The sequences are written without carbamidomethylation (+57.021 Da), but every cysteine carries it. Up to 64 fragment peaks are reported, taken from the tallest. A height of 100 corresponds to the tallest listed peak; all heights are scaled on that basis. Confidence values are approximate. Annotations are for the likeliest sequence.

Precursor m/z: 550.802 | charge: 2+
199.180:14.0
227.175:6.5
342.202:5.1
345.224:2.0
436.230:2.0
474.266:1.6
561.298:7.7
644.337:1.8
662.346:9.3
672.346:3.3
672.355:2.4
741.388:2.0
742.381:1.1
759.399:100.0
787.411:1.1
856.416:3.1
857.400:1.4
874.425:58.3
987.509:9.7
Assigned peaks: y3 at 345.22, y4 at 474.27, y5 at 561.30, y6 at 662.35, y7 at 759.40, y8 at 874.43, y9 at 987.51, b2 at 227.18, b3 at 342.20, y6-H2O at 644.34, y7-H2O at 741.39, y8-H2O at 856.42, y8-NH3 at 857.40, a2 at 199.18
Plausible peptides: {"ILDPTSELGR": 0.99}
Mods: none; Calculated monoisotopic mass: 1099.5873 Da; Cleavages seen: 7 of 9; Neutral mass: 1099.589 Da; Stretches of unproven order: L8-R10

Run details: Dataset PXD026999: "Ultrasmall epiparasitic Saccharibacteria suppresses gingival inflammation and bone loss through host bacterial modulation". Sample origin: Schaalia odontolytica. Sample conditions: material: cell wall; medium: brain heart infusion (BHI) broth; time: 24 h growth; extract: mutanolysin-released cell wall proteins. The enzyme used for digestion was trypsin. Which instrument? Orbitrap Fusion.